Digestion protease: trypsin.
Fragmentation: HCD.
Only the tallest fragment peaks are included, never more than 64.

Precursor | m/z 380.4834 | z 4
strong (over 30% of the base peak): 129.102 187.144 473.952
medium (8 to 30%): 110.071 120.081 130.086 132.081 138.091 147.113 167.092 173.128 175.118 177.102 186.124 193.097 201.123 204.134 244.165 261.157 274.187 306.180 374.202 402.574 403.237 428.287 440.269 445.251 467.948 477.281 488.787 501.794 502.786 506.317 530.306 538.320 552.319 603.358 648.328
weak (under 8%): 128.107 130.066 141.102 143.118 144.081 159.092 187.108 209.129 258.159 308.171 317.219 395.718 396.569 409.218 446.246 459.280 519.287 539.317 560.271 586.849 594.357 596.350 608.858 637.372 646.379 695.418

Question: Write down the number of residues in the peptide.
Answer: 14 residues long.

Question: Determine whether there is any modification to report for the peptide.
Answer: Yes, this peptide has carbamidomethylation on H4.

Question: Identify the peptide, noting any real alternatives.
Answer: VTIH(cam)TARPGIVIGK
Conf.: 85%
Next best: n/a

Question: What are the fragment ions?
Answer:
imm. H: 110.07
y1-H2O+: 129.10
y1-NH3+: 130.09
y1+: 147.11
a2+: 173.13
y2-H2O+: 186.12
y2-NH3+: 187.11
b2+: 201.12
y2+: 204.13
y3+: 317.22
y11+++: 402.57
internal TIH(cam): 409.22
y12+++: 440.27
y13+++: 473.95
y10++: 506.32
b10++: 552.32
y11-H2O++: 594.36
y11++: 603.36